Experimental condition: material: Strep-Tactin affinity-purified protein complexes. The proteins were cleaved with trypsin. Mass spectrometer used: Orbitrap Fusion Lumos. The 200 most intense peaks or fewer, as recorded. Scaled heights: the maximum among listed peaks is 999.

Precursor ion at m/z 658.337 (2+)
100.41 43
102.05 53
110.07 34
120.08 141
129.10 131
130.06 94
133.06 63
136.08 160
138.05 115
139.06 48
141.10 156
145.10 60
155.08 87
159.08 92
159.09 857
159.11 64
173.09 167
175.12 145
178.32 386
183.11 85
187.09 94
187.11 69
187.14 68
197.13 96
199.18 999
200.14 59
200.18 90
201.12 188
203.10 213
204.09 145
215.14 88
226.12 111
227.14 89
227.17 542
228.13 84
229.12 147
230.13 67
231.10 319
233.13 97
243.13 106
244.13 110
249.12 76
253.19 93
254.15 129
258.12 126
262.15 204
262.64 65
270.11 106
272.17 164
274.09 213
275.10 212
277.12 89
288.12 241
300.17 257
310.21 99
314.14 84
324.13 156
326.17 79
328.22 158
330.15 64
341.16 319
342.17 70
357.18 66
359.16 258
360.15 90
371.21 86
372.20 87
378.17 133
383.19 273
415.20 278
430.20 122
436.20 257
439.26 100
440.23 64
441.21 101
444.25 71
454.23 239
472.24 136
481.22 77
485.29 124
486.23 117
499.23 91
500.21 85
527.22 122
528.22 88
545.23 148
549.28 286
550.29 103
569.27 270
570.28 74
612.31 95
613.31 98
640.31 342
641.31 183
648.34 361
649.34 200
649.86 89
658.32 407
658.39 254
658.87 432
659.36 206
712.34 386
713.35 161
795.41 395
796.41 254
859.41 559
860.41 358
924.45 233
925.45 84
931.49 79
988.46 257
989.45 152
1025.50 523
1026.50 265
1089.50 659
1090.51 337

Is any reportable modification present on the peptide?
Yes, record oxidation on M9.

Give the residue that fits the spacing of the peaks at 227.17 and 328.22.
The match is threonine (T): gap 101.05, residue mass 101.05.

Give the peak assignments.
175.12 y1 +R, 436.20 y3 +NM[Oxidation], 549.28 y4 +L, 712.34 y5 +Y, 859.41 y6 +F, 988.46 y7 +E, 1089.50 y8 +T, 227.17 b2 +LL, 328.22 b3 +T, 648.34 y5-CH4SO, 795.41 y6-CH4SO, 924.45 y7-CH4SO, 1025.50 y8-CH4SO, 310.21 b3-H2O, 439.26 b4-H2O, 199.18 a2, 360.15 internal TEF-H2O, 378.17 internal TEF, 102.05 imm(E), 120.08 imm(F), 136.08 imm(Y), 200.18 a2 13C, 550.29 y4 13C, 649.34 y5-CH4SO 13C, 713.35 y5 13C, 796.41 y6-CH4SO 13C, 860.41 y6 13C, 989.45 y7 13C, 1026.50 y8-CH4SO 13C, 1090.51 y8 13C

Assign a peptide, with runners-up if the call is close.
#1 LLTEFYLNM[Oxidation]R	0.99

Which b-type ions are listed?
b2 and b3.

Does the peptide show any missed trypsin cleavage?
None were missed.

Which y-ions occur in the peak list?
y1, y3, y4, y5, y6, y7 and y8.